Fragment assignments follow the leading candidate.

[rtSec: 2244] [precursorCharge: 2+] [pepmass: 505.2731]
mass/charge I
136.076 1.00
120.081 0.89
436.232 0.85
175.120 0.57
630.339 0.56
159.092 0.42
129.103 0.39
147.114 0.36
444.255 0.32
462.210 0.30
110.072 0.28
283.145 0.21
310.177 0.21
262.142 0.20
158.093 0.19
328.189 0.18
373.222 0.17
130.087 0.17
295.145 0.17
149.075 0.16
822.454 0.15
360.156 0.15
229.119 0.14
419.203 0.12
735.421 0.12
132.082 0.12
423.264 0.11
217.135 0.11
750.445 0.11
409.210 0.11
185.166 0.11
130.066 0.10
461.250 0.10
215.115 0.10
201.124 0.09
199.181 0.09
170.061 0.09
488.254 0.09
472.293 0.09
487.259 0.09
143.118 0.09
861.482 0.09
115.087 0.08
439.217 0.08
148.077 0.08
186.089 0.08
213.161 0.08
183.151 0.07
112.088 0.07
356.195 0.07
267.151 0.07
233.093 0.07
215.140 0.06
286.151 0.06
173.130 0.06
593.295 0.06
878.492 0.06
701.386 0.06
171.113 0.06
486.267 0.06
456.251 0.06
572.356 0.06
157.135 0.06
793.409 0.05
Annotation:
| m/z | ion |
|---|---|
| 147.114 | y1 |
| 310.177 | y2 |
| 423.264 | y3 |
| 750.445 | y6 |
| 878.492 | y7 |
| 129.103 | y1-H2O |
| 130.087 | y1-NH3 |
| 861.482 | y7-NH3 |
| 136.076 | immonium Y |
First choice: MQDLVLYK
ID confidence: 99%
Theoretical neutral mass: 1008.5314 Da
Precursor mass error: +0.2 ppm
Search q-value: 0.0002
Order not shown by the fragments: D3-V5

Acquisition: Protein digestion was performed with trypsin. Fragmentation technique: HCD.